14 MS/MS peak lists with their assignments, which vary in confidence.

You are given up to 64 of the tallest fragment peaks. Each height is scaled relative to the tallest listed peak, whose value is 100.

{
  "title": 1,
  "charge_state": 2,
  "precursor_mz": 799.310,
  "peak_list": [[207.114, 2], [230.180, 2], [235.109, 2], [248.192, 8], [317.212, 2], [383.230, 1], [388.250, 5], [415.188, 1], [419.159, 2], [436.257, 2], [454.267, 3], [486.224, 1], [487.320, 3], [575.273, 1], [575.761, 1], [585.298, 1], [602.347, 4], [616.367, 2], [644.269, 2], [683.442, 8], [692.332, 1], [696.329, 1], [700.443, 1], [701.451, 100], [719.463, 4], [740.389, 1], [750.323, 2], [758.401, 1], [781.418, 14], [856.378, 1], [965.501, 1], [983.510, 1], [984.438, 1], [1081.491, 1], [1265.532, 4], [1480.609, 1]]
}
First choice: YADS[Phospho]PGASS[Phospho]PEQPK[Label:2H(4)], moderate; alternatively YADS[Phospho]PGAS[Phospho]SPEQPK[Label:2H(4)], very low
Protein match: ETS-related transcription factor Elf-1 (ELF1, P32519)
Explained peaks (first sequence): y2 248.192, y12-H3PO4 1265.532, y5 602.347, a2 207.114, b4-H3PO4 419.159, y2-H2O 230.180, precursor-H3PO4++ 750.323, b2 235.109, b7-H3PO4 644.269, y11-H3PO4++ 575.761, y10 1081.491, y9 984.438, y7-H3PO4 758.401, y7 856.378, y10-H3PO4 983.510

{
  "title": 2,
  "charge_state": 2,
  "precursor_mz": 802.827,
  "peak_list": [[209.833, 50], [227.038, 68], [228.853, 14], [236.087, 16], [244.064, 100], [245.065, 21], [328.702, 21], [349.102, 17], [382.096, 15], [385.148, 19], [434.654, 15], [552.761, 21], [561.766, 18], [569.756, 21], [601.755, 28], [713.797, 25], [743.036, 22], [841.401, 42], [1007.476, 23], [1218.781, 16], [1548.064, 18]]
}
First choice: NSNSPPS[Phospho]PSSM[Oxidation]NQR[Label:13C(6)], low
Explained peaks: y7 841.401, y10++ 601.755, y9-H3PO4 1007.476, y10-CH4SO++ 569.756, y10-H3PO4++ 552.761, b4-H2O 385.148

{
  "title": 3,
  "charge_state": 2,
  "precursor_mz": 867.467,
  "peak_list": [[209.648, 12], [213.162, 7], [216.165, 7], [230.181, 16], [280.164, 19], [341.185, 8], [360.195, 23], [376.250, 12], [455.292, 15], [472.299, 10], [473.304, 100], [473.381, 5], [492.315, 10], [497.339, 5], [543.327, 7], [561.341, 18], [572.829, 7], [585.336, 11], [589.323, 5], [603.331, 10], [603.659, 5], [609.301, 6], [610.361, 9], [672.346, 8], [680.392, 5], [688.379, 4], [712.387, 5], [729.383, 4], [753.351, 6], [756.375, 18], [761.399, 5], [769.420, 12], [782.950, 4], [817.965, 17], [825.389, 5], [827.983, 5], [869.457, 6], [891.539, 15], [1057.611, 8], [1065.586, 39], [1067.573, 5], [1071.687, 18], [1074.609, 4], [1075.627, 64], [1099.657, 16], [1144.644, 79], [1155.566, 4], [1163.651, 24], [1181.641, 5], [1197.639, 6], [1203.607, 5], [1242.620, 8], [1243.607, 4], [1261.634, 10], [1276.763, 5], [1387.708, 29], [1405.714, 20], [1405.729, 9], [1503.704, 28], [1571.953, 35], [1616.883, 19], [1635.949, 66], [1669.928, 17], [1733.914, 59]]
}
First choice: VLM[Oxidation]K[Label:2H(4)]S[Phospho]PSPALHPPQK[Label:2H(4)], very high
Modified residues: oxidation on M3, a SILAC label on K4, phosphorylation on S5 and a SILAC label on K15; Explained intensity: 46%; Protein match: 3'-5' RNA helicase YTHDC2 (YTHDC2, Q9H6S0)
Explained peaks: y4 473.304, y11-H3PO4 1144.644, y10 1075.627, b11-H3PO4 1163.651, b3 360.195, internal M[Oxidation]K[Label:2H(4)] 280.164, b5-H3PO4 561.341, b6 756.375, y4-H2O 455.292, y8 891.539, y3 376.250, b11 1261.634, b4 492.315, y5 610.361, y11 1242.620, y10-H2O 1057.611, y11-H3PO4++ 572.829, b2 213.162, b11-CH4SO 1197.639, y13++ 761.399, y12-H3PO4 1276.763, b7-H2O 825.389, b11-H2O 1243.607

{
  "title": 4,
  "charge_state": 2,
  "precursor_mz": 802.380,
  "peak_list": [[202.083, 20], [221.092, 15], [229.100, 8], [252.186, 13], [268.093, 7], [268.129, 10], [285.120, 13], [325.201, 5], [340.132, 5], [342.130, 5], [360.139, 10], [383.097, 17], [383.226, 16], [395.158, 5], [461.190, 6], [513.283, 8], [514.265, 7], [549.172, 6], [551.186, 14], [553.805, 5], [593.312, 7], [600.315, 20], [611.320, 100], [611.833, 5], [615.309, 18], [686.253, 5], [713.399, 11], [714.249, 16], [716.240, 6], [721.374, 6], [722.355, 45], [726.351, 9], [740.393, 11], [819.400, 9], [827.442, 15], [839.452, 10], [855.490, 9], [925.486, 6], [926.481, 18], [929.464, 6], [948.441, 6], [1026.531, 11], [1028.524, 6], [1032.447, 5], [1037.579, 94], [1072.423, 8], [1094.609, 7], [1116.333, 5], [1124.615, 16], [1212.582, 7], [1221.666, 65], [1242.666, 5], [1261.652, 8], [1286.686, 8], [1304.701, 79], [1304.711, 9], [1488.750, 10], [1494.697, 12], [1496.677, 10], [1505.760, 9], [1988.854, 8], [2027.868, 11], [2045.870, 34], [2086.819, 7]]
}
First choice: SNT[Phospho]PSPLNLSSTSSK[Label:2H(4)], high; alternatively S[Phospho]NTPSPLNLSSTSSK[Label:2H(4)], very low
Modified residues: phosphorylation on T3 and a SILAC label on K15; Explained intensity: 39%; Protein match: Zinc finger E-box-binding homeobox 2 (ZEB2, O60315)
Explained peaks (first sequence): y10 1037.579, y13-H3PO4 1304.701, y12 1221.666, y6 600.315, b2 202.083, b3 383.097, y11 1124.615, y8 827.442, b3-H3PO4 285.120, y7 713.399, y5 513.283, b5-H2O 549.172, y3 325.201, y11-H2O++ 553.805

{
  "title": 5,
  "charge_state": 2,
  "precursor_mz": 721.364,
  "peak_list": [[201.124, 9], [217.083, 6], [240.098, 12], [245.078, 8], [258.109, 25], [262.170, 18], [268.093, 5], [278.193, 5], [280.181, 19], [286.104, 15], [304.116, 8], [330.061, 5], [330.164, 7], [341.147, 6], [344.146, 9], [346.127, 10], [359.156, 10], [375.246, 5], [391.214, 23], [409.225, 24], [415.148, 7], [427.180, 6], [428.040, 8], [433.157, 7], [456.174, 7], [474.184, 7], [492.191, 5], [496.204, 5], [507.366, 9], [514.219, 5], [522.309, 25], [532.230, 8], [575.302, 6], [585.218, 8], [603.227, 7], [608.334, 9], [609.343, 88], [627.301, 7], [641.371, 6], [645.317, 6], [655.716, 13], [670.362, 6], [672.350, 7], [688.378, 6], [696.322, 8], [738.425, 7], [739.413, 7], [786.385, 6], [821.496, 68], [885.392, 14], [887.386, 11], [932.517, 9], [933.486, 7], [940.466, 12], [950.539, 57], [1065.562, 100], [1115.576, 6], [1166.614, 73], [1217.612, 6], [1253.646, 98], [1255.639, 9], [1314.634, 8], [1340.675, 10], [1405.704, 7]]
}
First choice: TSSTDEVLSLEEK[Label:2H(4)], very high
Modified residues: a SILAC label on K13; Explained intensity: 72%; Protein match: Isoform E47 of Transcription factor E2-alpha (TCF3, P15923-2)
Explained peaks: y9 1065.562, y11 1253.646, y5 609.343, y10 1166.614, y7 821.496, y8 950.539, b3-H2O 258.109, y4 522.309, y3 409.225, y3-H2O 391.214, y2 280.181, y2-H2O 262.170, internal STD-H2O 286.104, internal TDE 346.127, y12 1340.675, b4-H2O 359.156, internal LS 201.124, internal DEV 344.146, internal DE 245.078, internal STD 304.116, internal STDE 433.157, b5-H2O 474.184, b6-H2O 603.227, internal TD 217.083, y10-NH3++ 575.302, b5 492.191

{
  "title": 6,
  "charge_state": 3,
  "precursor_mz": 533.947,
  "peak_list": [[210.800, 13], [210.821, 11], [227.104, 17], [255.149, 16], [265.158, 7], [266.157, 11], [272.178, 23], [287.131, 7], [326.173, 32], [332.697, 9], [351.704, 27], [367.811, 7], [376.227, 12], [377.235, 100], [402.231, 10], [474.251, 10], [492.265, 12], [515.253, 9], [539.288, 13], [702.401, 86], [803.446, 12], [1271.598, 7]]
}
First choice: WLK[Label:2H(4)]S[Phospho]PTTPIDPEK[Label:2H(4)], high
Modified residues: a SILAC label on K3, phosphorylation on S4 and a SILAC label on K13; Explained intensity: 73%; Protein match: Calmodulin-regulated spectrin-associated protein 2 (CAMSAP2, Q08AD1)
Explained peaks: y3 377.235, y6 702.401, internal PID 326.173, y6++ 351.704, a2 272.178, internal PE 227.104, y4 492.265, y7 803.446, y7++ 402.231, y4-H2O 474.251

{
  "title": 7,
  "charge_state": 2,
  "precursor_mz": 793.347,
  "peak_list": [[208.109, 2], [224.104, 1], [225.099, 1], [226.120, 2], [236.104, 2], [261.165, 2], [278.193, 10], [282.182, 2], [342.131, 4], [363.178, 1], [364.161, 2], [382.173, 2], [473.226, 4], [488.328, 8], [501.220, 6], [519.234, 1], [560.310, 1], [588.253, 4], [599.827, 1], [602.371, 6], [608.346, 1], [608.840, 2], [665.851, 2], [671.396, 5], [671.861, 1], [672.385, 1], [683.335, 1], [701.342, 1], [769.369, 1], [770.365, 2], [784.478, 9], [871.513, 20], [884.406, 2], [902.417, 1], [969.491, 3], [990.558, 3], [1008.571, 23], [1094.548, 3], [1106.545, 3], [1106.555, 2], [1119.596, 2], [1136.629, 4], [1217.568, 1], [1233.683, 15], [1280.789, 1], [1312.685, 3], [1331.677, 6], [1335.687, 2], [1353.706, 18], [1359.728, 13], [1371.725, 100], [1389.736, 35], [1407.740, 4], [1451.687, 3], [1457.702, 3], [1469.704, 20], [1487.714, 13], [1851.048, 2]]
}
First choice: S[Phospho]SPQHSLS[Phospho]NPLPR[Label:13C(6)], low; alternatively SS[Phospho]PQHSLS[Phospho]NPLPR[Label:13C(6)], low
Protein match: Serine/threonine-protein kinase tousled-like 2 (TLK2, Q86UE8)
Explained peaks (first sequence): y9-H3PO4 1008.571, y8-H3PO4 871.513, y11-H3PO4 1233.683, y2 278.193, y7-H3PO4 784.478, y4 488.328, y5 602.371, y6-H3PO4 671.396, y10-H3PO4 1136.629, y8 969.491, y9 1106.545, y2-NH3 261.165, b4-H3PO4 382.173, y12-NH3++ 701.342, b5-H3PO4 519.234, y6 769.369, internal PQH 363.178, y10-NH3 1217.568

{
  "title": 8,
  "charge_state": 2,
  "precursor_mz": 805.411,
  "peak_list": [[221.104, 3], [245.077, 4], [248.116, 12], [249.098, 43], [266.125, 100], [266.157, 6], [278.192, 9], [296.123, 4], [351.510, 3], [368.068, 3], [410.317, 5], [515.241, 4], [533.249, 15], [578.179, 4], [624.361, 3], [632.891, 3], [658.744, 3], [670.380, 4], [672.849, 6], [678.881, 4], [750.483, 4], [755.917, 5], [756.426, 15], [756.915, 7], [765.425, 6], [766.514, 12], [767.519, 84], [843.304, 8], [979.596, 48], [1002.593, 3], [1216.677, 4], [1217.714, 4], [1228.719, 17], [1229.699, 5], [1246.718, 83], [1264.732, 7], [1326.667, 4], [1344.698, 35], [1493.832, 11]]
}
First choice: HQPST[Phospho]PDPFLK[Label:2H(4)]PR[Label:13C(6)], moderate; alternatively HQPS[Phospho]TPDPFLK[Label:2H(4)]PR[Label:13C(6)], very low
Protein match: Histone-lysine N-methyltransferase 2D (KMT2D, O14686)
Explained peaks (first sequence): b2 266.125, y6 767.519, y11-H3PO4 1246.718, y8 979.596, b2-NH3 249.098, y11 1344.698, precursor-H3PO4++ 756.426, b5-H3PO4 533.249, b2-H2O 248.116, y2 278.192, b7 843.304, y11++ 672.849

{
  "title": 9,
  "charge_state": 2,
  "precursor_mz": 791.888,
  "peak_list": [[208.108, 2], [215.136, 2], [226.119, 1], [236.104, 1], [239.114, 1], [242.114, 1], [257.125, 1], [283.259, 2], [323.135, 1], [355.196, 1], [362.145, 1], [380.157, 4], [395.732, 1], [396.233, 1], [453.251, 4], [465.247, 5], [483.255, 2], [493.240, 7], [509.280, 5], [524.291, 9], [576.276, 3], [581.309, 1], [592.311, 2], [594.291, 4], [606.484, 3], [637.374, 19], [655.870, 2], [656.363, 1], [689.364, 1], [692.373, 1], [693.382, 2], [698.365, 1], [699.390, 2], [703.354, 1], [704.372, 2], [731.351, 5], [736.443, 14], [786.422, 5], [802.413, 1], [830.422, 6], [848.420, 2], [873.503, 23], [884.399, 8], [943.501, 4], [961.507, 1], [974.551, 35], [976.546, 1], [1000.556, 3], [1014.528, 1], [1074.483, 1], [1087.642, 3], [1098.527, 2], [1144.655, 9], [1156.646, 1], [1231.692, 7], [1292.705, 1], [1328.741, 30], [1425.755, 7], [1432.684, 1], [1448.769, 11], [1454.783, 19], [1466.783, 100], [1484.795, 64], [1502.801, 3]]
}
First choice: SS[Phospho]PSGITHVIASNAR[Label:13C(6)], moderate; alternatively S[Phospho]SPSGITHVIASNAR[Label:13C(6)], very low
Protein match: SMC5-SMC6 complex localization factor protein 1 (SLF1, Q9BQI6)
Explained peaks (first sequence): y9 974.551, y13 1328.741, y8 873.503, y6 637.374, y7 736.443, y11 1144.655, y5 524.291, y12 1231.692, y4 453.251, y10 1087.642, b9-H3PO4 848.420, y13-H2O++ 655.870, y14-H3PO4++ 699.390, internal PSGI 355.196, y13-NH3++ 656.363, b10-H3PO4 961.507, internal PSG 242.114

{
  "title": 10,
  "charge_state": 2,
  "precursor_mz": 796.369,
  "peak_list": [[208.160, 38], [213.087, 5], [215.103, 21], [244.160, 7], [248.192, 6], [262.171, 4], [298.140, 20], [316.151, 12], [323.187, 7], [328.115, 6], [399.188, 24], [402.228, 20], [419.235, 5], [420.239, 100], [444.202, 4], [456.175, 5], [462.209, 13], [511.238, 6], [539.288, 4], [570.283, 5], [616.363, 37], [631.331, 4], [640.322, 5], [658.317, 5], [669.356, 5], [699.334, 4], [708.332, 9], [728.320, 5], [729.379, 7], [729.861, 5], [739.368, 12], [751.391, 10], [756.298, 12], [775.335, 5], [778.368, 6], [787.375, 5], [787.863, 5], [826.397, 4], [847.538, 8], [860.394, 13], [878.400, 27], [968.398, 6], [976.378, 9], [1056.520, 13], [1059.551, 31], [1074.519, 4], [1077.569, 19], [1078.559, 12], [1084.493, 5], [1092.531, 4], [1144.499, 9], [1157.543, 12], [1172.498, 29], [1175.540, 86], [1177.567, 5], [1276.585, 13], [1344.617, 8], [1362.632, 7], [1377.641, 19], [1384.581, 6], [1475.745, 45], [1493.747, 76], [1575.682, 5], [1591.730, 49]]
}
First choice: DVTTPGHS[Phospho]TPVPDGK[Label:2H(4)], high
Modified residues: phosphorylation on S8 and a SILAC label on K15; Explained intensity: 59%; Protein match: Mediator of RNA polymerase II transcription subunit 13-like (MED13L, Q71F56)
Explained peaks: y4 420.239, y11 1175.540, precursor 1591.730, y2 208.160, y6 616.363, b11 1172.498, b9-H3PO4 878.400, b4-H2O 399.188, b2 215.103, b3-H2O 298.140, y4-H2O 402.228, y13 1377.641, y11-H3PO4 1077.569, y12 1276.585, b3 316.151, a11 1144.499, b7 708.332, b9 976.378, y3 323.187, b13 1384.581, y9++ 511.238, precursor-NH3++ 787.863, internal PD 213.087, b11-H3PO4 1074.519, y11-H3PO4++ 539.288

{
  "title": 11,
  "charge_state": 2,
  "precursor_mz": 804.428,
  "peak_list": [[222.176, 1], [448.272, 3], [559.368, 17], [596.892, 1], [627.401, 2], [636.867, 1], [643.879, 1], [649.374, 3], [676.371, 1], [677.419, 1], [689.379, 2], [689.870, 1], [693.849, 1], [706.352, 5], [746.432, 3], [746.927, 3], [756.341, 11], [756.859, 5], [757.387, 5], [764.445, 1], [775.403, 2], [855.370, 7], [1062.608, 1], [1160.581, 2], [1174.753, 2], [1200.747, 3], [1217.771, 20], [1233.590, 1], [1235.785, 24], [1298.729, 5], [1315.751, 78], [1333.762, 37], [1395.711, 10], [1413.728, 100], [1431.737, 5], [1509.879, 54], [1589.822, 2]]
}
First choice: R[Label:13C(6)]SR[Label:13C(6)]S[Phospho]PLELEPEAK[Label:2H(4)], very low; alternatively R[Label:13C(6)]S[Phospho]R[Label:13C(6)]SPLELEPEAK[Label:2H(4)], very low
Explained peaks (first sequence): y4 448.272, b9 1160.581, b9-H3PO4 1062.608, y2 222.176, b11++ 693.849

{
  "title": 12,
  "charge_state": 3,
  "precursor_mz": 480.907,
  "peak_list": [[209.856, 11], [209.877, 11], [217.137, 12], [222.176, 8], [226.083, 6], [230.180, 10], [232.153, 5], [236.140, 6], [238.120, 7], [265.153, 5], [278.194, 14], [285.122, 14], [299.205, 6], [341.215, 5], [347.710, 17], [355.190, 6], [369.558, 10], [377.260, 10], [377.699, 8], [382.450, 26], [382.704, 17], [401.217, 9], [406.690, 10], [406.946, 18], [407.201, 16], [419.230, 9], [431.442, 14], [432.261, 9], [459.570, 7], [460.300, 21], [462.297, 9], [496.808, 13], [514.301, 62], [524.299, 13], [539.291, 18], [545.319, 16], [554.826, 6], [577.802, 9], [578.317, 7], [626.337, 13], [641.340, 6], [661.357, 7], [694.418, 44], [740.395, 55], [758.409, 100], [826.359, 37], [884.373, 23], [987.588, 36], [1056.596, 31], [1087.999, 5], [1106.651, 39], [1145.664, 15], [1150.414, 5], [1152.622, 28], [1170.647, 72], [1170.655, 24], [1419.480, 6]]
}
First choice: ATNS[Phospho]PK[Label:2H(4)]PHM[Oxidation]VPR[Label:13C(6)], high
Modified residues: phosphorylation on S4, a SILAC label on K6, oxidation on M9 and a heavy SILAC label on R12; Explained intensity: 35%; Protein match: Ankyrin repeat domain-containing protein 17 (ANKRD17, O75179)
Explained peaks: y6 758.409, y10-H3PO4 1170.647, y6-CH4SO 694.418, y8 987.588, y9-H3PO4 1056.596, y4-CH4SO 460.300, y2 278.194, y4 524.299, y3 377.260, y9++ 577.802, y5 661.357

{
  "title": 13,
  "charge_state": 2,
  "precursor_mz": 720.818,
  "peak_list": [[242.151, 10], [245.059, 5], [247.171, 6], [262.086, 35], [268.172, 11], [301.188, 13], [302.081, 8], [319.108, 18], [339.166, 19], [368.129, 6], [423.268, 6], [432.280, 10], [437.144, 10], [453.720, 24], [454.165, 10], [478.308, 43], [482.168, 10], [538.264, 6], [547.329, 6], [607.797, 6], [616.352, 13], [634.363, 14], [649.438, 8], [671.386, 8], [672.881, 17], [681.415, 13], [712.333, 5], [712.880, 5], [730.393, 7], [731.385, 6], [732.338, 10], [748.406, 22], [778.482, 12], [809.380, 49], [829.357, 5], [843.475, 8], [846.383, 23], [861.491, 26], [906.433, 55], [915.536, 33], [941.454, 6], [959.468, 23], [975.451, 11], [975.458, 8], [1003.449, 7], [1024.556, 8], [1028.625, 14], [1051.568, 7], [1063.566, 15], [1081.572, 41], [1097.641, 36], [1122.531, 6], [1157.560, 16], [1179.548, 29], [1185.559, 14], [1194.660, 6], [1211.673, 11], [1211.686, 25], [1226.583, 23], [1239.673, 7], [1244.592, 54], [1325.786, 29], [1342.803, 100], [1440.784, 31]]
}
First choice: NM[Oxidation]GYLNSS[Phospho]PLSR[Label:13C(6)], high; alternatively NM[Oxidation]GYLNS[Phospho]SPLSR[Label:13C(6)], very low
Modified residues: oxidation on M2, phosphorylation on S8 and a heavy SILAC label on R12; Explained intensity: 31%; Protein match: Cilia- and flagella-associated protein 97 (CFAP97, Q9P2B7)
Explained peaks (first sequence): y4 478.308, y10-H3PO4 1081.572, b2 262.086, y10 1179.548, y8-H3PO4 861.491, y8 959.468, y7 846.383, y7-H3PO4 748.406, b3 319.108, y6-H3PO4 634.363, y2 268.172, b4 482.168, y6 732.338, y9-H3PO4 1024.556, b3-NH3 302.081, y5-H3PO4 547.329, y9 1122.531, internal M[Oxidation]GY 368.129, y8-H2O 941.454, y7-NH3 829.357, b2-NH3 245.059

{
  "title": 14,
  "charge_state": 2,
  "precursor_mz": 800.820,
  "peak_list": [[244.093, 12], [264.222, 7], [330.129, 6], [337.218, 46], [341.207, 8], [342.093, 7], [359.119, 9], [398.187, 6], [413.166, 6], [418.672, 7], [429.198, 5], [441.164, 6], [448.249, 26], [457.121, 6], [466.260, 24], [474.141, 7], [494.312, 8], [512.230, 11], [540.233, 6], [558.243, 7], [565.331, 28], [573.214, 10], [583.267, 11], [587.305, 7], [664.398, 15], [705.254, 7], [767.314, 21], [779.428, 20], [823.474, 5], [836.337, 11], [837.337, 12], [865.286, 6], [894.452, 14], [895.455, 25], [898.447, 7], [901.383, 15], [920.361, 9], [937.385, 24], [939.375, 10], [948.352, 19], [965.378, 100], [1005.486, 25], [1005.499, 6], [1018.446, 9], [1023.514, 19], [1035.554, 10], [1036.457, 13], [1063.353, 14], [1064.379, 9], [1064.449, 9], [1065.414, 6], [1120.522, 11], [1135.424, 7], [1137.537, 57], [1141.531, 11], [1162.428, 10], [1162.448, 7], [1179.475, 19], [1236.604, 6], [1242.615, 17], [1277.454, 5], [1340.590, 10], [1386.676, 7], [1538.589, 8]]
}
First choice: SGSS[Phospho]S[Phospho]PDSEITELK[Label:2H(4)], very low; alternatively S[Phospho]GSSS[Phospho]PDSEITELK[Label:2H(4)], very low; alternatively SGS[Phospho]SS[Phospho]PDSEITELK[Label:2H(4)], very low; alternatively S[Phospho]GSS[Phospho]SPDSEITELK[Label:2H(4)], very low
Explained peaks (first sequence): y9 1035.554, y4 494.312, y2 264.222, y7 823.474

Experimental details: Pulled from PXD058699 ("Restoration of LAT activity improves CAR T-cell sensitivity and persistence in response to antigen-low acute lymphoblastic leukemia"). The biological material was derived from Homo sapiens. The proteins were cleaved with trypsin. Spectra from Q Exactive HF-X. Peaks come from MaxQuant's processed lists, in which most multiply charged fragments are given as 1+.